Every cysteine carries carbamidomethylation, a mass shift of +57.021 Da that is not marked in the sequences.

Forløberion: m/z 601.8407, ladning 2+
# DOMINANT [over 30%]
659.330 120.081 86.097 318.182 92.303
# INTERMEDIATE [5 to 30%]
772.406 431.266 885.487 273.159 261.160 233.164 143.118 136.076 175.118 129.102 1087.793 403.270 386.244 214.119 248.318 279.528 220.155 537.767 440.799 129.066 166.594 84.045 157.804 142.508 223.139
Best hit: GLFLLPCLNR
P(correct): 0.90
Mods: only the fixed ones
Molecular formula: C55H91N15O13S
Calculated mass: 1201.6641 Da
Mass error: +2.2 ppm
Share of listed intensity explained: 73%
Backbone bonds with an ion: 4 of 9
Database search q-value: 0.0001
Species: Mus musculus
Stretches of unproven order: G1-F3, P6-N9
Annotation: imm L/I (86.097); imm F (120.081); a2 (143.118); y1 (175.118); internal LF-CO (233.164); internal LF (261.160); b3 (318.182); a4 (403.270); b4 (431.266); y5 (659.330); y6 (772.406); y7 (885.487)

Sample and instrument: Sample source (organism): Mus musculus. Experimental condition: strain: MC38; tumor type: colorectal cancer; extract: membrane-enriched fraction. Enzyme: trypsin. Data were collected with HCD fragmentation on Q Exactive.